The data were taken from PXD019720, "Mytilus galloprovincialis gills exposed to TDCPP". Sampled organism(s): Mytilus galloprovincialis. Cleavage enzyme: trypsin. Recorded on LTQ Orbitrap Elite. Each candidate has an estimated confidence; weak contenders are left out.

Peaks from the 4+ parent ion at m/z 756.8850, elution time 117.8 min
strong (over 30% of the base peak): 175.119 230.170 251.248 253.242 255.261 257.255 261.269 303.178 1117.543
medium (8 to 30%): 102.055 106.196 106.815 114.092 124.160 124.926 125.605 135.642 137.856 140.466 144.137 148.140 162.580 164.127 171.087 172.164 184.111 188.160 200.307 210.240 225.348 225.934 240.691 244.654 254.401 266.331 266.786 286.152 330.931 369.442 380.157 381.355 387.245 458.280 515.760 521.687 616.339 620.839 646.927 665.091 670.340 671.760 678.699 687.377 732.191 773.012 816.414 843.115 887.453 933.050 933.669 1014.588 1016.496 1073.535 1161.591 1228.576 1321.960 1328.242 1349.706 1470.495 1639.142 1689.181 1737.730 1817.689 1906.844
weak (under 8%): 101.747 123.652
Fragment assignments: imm. E (102.06), y1 (175.12), whole tag (230.17), y2-NH3 (286.15), y2 (303.18), b2 (458.28), y5 (616.34), b12³⁺ (670.34), y6 (687.38), y7 (816.41), y8 (887.45), y9 (1016.50), y10 (1117.54)
Proposed peptides:
1. (+229.16)-LDK(+229.16)EEYQEEERTEAEAIAEQR (0.90)
Modified residues: a TMT 6/10/11-plex tag on the N-terminus and a TMT 6/10/11-plex tag on K3; Molecular formula: C122[13C]8H208N32[15N]2O48; Precursor mass error: +0.6 ppm; Matched intensity: 22%; Bonds covered: 9 of 20; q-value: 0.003; Measured neutral mass: 3023.511 Da